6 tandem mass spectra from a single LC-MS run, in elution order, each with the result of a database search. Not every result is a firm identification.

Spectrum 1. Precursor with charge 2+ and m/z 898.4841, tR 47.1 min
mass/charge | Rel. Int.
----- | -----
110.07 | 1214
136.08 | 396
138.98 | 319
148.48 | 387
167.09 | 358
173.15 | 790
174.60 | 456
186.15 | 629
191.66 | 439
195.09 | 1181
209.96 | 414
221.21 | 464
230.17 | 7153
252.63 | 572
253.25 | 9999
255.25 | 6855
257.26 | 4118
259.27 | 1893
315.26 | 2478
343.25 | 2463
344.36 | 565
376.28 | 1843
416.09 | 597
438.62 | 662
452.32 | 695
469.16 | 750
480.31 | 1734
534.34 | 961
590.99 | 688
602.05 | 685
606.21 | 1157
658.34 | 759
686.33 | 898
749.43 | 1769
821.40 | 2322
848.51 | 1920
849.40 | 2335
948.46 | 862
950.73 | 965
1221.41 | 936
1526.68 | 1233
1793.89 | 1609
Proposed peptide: [+229.1629]-LHGC[+45.9877]YVVGSAGTK[+229.1629] (probable)
Explained peaks: 110.07 is immonium H | 136.08 is immonium Y | 230.17 is whole tag | 315.26 is a_1 | 343.25 is b_1 | 376.28 is y_1 | 452.32 is a_2 | 469.16 is int. GC[+45.9877]YV | 480.31 is b_2 | 534.34 is y_3 | 658.34 is a_4 | 686.33 is b_4 | 749.43 is y_6 | 821.40 is a_5 | 848.51 is y_7 | 849.40 is b_5 | 948.46 is b_6

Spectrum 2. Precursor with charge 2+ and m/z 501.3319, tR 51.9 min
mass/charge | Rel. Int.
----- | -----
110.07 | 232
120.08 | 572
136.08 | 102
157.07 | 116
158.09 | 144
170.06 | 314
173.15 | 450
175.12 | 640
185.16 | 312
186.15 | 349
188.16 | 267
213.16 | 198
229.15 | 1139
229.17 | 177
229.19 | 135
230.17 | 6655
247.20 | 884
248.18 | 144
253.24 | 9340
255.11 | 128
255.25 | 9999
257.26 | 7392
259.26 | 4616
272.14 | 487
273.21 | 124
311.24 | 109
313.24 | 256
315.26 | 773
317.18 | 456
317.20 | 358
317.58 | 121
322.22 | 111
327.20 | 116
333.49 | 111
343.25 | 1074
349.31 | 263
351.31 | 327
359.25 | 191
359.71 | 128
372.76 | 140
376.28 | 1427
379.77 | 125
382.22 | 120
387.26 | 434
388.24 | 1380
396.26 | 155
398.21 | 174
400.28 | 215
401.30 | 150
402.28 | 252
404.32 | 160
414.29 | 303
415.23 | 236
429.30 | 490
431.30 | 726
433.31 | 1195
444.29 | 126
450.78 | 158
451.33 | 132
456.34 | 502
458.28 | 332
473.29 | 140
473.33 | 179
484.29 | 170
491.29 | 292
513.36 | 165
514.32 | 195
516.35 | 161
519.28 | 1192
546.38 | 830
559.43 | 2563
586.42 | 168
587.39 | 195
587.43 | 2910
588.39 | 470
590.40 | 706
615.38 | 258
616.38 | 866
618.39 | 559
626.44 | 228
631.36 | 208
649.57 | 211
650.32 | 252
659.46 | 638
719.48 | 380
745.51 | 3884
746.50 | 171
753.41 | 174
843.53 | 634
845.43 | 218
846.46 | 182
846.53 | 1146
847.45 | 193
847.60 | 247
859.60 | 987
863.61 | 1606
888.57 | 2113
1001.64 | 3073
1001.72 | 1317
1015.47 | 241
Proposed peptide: none found

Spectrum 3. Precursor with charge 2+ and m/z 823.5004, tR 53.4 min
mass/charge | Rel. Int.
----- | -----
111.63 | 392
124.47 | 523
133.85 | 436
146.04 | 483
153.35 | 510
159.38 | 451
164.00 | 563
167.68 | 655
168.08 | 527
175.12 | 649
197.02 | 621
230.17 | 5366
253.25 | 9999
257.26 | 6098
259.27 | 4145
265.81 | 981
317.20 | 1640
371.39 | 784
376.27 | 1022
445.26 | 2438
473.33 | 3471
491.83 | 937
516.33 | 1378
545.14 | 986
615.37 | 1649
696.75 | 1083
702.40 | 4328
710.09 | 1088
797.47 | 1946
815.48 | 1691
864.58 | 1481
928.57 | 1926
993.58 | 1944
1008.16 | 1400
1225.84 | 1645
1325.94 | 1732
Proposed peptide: (tmt)-SQVASLISASPK(tmt) (secure)
Chemical formula: C67[13C]8H130N16[15N]2O22 | Intensity explained: 40% | Bond coverage: 8 of 11
Explained peaks: 230.17 is whole tag | 317.20 is b_1 | 376.27 is y_1 | 445.26 is b_2 | 473.33 is y_2 | 516.33 is a_3 | 615.37 is b_4 | 702.40 is b_5 | 797.47 is b_6-H2O | 815.48 is b_6 | 928.57 is b_7

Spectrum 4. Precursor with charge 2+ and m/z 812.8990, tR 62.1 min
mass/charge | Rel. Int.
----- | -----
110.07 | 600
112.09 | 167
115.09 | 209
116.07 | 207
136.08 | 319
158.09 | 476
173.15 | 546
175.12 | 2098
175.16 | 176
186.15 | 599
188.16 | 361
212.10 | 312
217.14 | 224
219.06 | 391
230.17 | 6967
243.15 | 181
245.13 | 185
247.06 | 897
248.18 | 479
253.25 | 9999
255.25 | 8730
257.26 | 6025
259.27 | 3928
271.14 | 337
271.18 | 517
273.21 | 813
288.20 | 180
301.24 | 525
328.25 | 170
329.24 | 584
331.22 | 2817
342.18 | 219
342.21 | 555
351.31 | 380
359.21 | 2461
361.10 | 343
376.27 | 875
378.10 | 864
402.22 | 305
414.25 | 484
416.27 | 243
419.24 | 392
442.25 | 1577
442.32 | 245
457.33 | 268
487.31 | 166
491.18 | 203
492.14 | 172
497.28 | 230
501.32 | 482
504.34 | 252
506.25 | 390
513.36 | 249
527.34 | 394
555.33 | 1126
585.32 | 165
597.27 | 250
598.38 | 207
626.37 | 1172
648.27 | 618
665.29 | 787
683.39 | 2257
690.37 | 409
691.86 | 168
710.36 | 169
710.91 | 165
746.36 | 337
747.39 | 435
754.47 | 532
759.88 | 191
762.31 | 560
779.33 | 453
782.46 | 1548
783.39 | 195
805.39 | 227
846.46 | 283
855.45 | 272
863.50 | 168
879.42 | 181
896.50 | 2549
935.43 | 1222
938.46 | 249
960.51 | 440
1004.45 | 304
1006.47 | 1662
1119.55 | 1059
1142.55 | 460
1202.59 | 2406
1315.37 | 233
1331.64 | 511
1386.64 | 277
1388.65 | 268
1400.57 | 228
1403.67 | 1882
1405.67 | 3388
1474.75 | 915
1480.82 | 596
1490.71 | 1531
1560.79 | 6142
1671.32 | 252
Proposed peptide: [+229.1629]-EM[+15.9949]LAGVNPC[+45.9877]MIR (probable)
Explained peaks: 112.09 is immonium R-NH3 | 158.09 is y_1-NH3 | 175.12 is y_1 | 230.17 is whole tag | 271.18 is y_2-NH3 | 288.20 is y_2 | 331.22 is a_1 | 359.21 is b_1 | 402.22 is y_3-NH3 | 419.24 is y_3 | 442.25 is b_2-CH4SO | 506.25 is b_2 | 555.33 is b_3-CH4SO | 626.37 is b_4-CH4SO | 648.27 is y_5-NH3 | 665.29 is y_5 | 683.39 is b_5-CH4SO | 690.37 is b_4 | 747.39 is b_5 | 762.31 is y_6-NH3 | 779.33 is y_6 | 782.46 is b_6-CH4SO | 846.46 is b_6 | 896.50 is b_7-CH4SO | 935.43 is y_8 | 960.51 is b_7 | 1006.47 is y_9 | 1119.55 is y_10 | 1142.55 is b_9-CH4SO | 1202.59 is y_11-CH4SO

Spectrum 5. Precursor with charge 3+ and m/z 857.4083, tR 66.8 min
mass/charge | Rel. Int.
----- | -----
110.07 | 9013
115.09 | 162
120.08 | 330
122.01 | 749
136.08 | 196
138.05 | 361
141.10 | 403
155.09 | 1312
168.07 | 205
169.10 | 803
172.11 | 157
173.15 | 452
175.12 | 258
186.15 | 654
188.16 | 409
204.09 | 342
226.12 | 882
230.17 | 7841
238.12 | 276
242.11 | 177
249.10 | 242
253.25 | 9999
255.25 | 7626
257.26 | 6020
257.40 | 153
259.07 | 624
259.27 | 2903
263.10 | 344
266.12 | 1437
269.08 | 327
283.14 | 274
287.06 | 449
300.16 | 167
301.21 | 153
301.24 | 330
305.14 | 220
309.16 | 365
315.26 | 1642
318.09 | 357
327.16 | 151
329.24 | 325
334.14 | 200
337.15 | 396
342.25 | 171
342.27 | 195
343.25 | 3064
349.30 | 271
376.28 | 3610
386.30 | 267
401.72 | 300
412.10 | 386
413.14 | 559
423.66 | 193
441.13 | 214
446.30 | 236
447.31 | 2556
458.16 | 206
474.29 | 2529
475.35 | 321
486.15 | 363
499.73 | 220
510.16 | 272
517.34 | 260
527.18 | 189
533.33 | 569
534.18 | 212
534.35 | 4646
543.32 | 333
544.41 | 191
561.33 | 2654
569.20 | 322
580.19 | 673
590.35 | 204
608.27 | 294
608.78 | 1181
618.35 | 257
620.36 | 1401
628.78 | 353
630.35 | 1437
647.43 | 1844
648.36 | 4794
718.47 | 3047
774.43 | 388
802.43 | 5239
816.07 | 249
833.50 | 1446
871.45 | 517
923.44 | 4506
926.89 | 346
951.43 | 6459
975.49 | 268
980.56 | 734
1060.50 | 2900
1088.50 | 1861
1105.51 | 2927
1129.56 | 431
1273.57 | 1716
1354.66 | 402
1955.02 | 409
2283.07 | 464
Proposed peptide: [+229.1629]-IMSSPGC[+45.9877]HQGPAC[+45.9877]FDALSAK[+229.1629] (probable)
Explained peaks: 110.07 is immonium H | 120.08 is immonium F | 141.10 is int. PA-CO | 169.10 is int. PA | 226.12 is int. GPA | 230.17 is whole tag | 242.11 is int. SPG | 259.07 is int. C[+45.9877]H-CO | 263.10 is int. FD | 283.14 is int. QGP | 287.06 is int. C[+45.9877]H | 300.16 is int. DAL | 315.26 is a_1 | 318.09 is int. PAC[+45.9877] | 334.14 is int. FDA | 343.25 is b_1 | 376.28 is y_1 | 412.10 is int. C[+45.9877]FD | 441.13 is int. PGC[+45.9877]H | 446.30 is a_2 | 447.31 is y_2 | 474.29 is b_2 | 533.33 is a_3 | 534.35 is y_3 | 543.32 is b_3-H2O | 561.33 is b_3 | 569.20 is int. PGC[+45.9877]HQ | 580.19 is int. PAC[+45.9877]FD | 608.78 is b_9^2 | 620.36 is a_4 | 628.78 is b_10-NH3^2 | 630.35 is b_4-H2O | 647.43 is y_4 | 648.36 is b_4 | 718.47 is y_5 | 774.43 is a_6 | 802.43 is b_6 | 833.50 is y_6 | 923.44 is a_7 | 926.89 is b_15^2 | 951.43 is b_7 | 980.56 is y_7 | 1060.50 is a_8 | 1088.50 is b_8 | 1129.56 is y_8 | 1273.57 is b_10 | 1354.66 is y_11

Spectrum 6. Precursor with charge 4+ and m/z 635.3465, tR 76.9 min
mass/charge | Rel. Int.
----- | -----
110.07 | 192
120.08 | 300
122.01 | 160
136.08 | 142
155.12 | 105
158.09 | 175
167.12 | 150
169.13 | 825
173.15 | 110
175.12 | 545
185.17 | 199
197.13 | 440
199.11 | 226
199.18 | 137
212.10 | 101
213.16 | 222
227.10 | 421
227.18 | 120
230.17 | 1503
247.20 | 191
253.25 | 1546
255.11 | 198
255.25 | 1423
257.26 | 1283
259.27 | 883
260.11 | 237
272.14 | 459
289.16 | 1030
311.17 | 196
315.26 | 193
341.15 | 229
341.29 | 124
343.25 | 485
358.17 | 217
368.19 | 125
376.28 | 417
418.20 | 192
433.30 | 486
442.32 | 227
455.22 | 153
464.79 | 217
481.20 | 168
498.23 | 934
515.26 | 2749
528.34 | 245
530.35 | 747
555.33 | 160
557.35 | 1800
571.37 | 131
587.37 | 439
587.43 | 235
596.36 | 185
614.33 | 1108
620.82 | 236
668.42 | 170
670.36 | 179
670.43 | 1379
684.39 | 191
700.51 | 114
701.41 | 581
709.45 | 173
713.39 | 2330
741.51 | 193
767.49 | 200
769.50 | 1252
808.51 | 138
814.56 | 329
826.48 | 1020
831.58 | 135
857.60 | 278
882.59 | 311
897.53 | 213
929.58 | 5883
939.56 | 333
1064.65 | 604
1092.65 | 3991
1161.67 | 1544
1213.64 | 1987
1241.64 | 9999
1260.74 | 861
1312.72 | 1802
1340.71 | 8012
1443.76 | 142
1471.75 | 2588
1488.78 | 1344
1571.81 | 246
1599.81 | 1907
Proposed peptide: [+229.1629]-K[+229.1629]INDYC[+45.9877]VMQLIVVPENR (probable)
Explained peaks: 136.08 is immonium Y | 158.09 is y_1-NH3 | 169.13 is int. VP-CO | 175.12 is y_1 | 185.17 is int. IV-CO | 197.13 is int. VP | 199.11 is int. PE-CO | 199.18 is int. LI-CO | 213.16 is int. IV | 227.10 is int. PE | 227.18 is int. LI | 230.17 is whole tag | 260.11 is int. MQ | 272.14 is y_2-NH3 | 289.16 is y_2 | 341.15 is int. PEN | 418.20 is y_3 | 498.23 is y_4-NH3 | 515.26 is y_4 | 587.43 is b_1 | 614.33 is y_5 | 700.51 is b_2 | 713.39 is y_6 | 814.56 is b_3 | 826.48 is y_7 | 929.58 is b_4 | 939.56 is y_8 | 1064.65 is a_5 | 1092.65 is b_5 | 1241.64 is b_6 | 1312.72 is a_7 | 1340.71 is b_7 | 1443.76 is a_8 | 1471.75 is b_8 | 1571.81 is a_9 | 1599.81 is b_9

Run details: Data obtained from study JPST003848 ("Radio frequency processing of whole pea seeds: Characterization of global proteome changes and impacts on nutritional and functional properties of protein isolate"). The sample was taken from Lathyrus oleraceus subsp. oleraceus. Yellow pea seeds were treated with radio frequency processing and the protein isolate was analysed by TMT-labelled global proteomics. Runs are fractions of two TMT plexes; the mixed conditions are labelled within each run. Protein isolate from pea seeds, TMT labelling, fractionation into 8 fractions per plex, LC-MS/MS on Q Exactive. Sample details: material: seed protein isolate. The protease here was trypsin. The measurements were made on Q Exactive.